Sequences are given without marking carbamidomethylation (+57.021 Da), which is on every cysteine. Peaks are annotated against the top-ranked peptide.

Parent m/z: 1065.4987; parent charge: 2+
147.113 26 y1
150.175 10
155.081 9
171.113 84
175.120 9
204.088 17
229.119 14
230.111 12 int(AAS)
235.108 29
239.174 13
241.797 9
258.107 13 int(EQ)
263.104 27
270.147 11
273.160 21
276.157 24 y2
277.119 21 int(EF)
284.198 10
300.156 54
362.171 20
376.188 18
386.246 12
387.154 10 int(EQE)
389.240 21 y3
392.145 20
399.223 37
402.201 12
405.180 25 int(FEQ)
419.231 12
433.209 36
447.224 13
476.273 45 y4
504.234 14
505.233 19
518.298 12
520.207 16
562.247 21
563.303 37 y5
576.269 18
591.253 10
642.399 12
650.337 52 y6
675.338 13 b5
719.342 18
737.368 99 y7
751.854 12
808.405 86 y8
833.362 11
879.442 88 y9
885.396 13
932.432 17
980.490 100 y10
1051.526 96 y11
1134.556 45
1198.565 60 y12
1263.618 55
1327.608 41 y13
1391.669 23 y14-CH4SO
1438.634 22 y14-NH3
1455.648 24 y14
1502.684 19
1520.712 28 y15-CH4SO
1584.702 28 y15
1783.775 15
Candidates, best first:
1. RLEFEQEM[Oxidation]ATAASSSSLEK | good
Modifications: oxidation on M8 | Monoisotopic mass: 2128.9947 Da | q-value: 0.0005 | Species: Canis lupus | Observed mass: 2128.983 Da | Residues whose order the peaks leave open: R1-F4

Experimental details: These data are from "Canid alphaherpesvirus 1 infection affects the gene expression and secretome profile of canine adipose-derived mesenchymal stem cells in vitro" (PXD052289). Sample organism: Canis lupus familiaris. The sample: material: secretome (conditioned medium) of adipose-derived mesenchymal stem cells; medium: DMEM low glucose. The protease used was trypsin. For these measurements the instrument was Q Exactive Plus.